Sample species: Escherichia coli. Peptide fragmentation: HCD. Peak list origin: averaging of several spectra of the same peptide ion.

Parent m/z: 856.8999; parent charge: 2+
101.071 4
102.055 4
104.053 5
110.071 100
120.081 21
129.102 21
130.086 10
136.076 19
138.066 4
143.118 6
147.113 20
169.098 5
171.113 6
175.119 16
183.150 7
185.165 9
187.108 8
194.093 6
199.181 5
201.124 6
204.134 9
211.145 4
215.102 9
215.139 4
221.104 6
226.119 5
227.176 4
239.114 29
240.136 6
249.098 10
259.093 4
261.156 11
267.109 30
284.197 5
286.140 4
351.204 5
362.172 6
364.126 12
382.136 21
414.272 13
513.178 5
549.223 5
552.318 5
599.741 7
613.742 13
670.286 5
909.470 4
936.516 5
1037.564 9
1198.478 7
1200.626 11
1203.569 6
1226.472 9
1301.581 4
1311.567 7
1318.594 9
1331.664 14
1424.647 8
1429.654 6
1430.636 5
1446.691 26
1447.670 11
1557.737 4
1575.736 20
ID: HEDMYTAINELINK + a sodium ion in place of a proton (+21.982 Da) (site open)
Match confidence: near certain, 99%
Protein: Ribosome-associated inhibitor A (raiA, P0AD49)
Fragment annotation: imm. E = 102.055, imm. M = 104.053, imm. H = 110.071, y1-H2O = 129.102, y1-NH3 = 130.086, imm. Y = 136.076, y1 = 147.113, internal LI-CO = 199.181, internal LI = 227.176, a2 = 239.114, b2-H2O = 249.098, y2 = 261.156, b2 = 267.109, b3-H2O = 364.126, b3 = 382.136, b4 = 513.178, b10²⁺ = 613.742, b11²⁺ = 670.286, y8 = 936.516, y9 = 1037.564, a10 = 1198.478, y10 = 1200.626, b10 = 1226.472, y11 = 1331.664, y12 = 1446.691, y13-H2O = 1557.737, y13 = 1575.736